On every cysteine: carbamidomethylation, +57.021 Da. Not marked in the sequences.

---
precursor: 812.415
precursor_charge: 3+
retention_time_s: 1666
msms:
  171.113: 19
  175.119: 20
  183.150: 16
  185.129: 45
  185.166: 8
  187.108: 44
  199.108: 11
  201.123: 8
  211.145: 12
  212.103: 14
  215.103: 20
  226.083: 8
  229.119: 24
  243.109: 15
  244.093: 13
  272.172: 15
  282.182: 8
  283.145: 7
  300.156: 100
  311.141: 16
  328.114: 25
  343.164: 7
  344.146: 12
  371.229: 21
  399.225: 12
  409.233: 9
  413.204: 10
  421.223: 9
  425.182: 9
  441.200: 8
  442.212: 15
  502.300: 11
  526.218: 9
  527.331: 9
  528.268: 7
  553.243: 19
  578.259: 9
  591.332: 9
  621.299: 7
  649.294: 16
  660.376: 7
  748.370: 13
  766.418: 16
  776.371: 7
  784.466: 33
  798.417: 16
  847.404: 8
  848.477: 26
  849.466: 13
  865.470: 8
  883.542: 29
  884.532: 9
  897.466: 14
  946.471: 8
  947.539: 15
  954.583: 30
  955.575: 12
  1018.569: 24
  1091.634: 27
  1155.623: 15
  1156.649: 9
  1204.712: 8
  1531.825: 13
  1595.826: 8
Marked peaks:
mz,ion
175.119,y1 +R
421.223,y3 +VM(ox)
591.332,y5 +GI
947.539,y9
1018.569,y10 +A
1155.623,y11 +H
1595.826,y15
798.417,y15^2+
897.466,y17^2+ +PT
185.129,b2 +AL
300.156,b3 +D
399.225,b4 +V
528.268,b5 +E
527.331,y5-CH4SO
784.466,y8-CH4SO
883.542,y9-CH4SO
1091.634,y11-CH4SO
1204.712,y12-CH4SO
1531.825,y15-CH4SO
766.418,y15-CH4SO^2+
865.470,y17-CH4SO^2+
371.229,a4
328.114,internal-PDD
343.164,internal-VEN
344.146,internal-DVE
441.200,internal-PDDI
526.218,internal-PTPDD
578.259,internal-PDDIH
649.294,internal-PDDIHA
Peptide call: ALDVENPTPDDIHAVGTVGIVM(ox)R
P(correct): 0.99
Modified residues: oxidation on M22; Elemental formula: C104H171N29O36S; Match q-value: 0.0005; Protein's organism: Nitrospira moscoviensis; Observed mass: 2434.223 Da; Stretches of unproven order: A1-L2, P7-T8, P9-I12, V15-V18, G19-I20, V21-M22

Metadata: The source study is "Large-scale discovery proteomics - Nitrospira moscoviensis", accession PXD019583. Organism of origin: Nitrospira moscoviensis. Recorded for this sample: strain: M-1; genome: NZ_CP011801.1; material: cells; medium: NOB mineral salts medium with nitrite; setting: membrane bioreactor, steady state; extract: membrane protein fraction (DDM solubilised). Protease for the digest: trypsin. Analysis was carried out on Q Exactive.